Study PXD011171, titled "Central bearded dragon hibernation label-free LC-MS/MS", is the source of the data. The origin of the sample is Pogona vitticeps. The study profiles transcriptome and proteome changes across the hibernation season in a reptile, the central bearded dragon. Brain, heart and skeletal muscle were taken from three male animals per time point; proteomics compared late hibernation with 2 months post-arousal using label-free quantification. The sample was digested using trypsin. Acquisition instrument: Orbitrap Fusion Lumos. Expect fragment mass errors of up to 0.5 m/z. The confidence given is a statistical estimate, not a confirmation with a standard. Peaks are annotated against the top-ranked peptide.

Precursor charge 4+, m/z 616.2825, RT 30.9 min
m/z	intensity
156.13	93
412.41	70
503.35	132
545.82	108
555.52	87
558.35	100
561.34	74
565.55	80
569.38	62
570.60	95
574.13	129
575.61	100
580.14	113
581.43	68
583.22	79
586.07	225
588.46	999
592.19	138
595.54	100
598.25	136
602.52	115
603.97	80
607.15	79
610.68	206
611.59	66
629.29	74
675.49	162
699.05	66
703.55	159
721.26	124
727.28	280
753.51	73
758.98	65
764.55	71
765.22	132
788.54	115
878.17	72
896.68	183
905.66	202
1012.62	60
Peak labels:
* 156.13 = y1
* 558.35 = y4
* 629.29 = y5
* 412.41 = y7^2+
* 878.17 = y15^2+
* 703.55 = y18^3+
* 788.54 = y21^3+
* 561.34 = b6-H2O
* 1012.62 = b19-H2O^2+
* 675.49 = y12-H2O^2+ or b19-H2O^3+
* 727.28 = y19^3+ or b20^3+
Ranked matches: {"VAIASHEHIHQEGDDGHAHHQH": "90%"}
PTMs: none; Precursor error: -0.5 ppm; Explained intensity: 23%; Bonds covered: 7 of 21; Precursor neutral mass: 2461.101 Da